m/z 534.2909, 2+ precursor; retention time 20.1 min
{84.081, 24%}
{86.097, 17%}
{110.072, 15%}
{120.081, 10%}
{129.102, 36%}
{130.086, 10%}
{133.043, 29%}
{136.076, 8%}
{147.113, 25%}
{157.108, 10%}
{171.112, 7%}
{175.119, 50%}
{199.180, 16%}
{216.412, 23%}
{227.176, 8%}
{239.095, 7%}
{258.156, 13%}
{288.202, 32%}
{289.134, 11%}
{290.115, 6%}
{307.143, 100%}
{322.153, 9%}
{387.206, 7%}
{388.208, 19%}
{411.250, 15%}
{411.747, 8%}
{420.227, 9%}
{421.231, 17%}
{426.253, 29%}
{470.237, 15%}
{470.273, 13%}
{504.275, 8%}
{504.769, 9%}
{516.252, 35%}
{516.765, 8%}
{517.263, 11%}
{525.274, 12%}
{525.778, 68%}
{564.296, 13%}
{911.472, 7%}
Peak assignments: y1 at 175.119, y7 at 911.472, y1-H2O at 157.108, parent-NH3²⁺ at 525.778, imm(K-NH3) at 84.081, imm(F) at 120.081
Proposed peptide: RFEQKGFR
Confidence: favoured
Other possibilities: KERSFIC[+57.0215]K (outside chance)
Another sequence also explains some of the peaks.
Measured neutral mass: 1066.567 Da

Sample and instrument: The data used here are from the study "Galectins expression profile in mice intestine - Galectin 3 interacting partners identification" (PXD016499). Origin (species): Mus musculus. Conditions of this sample: strain: C57BL/6; material: jejunum enterocytes. Digestion protease: trypsin. Ions fragmented via HCD.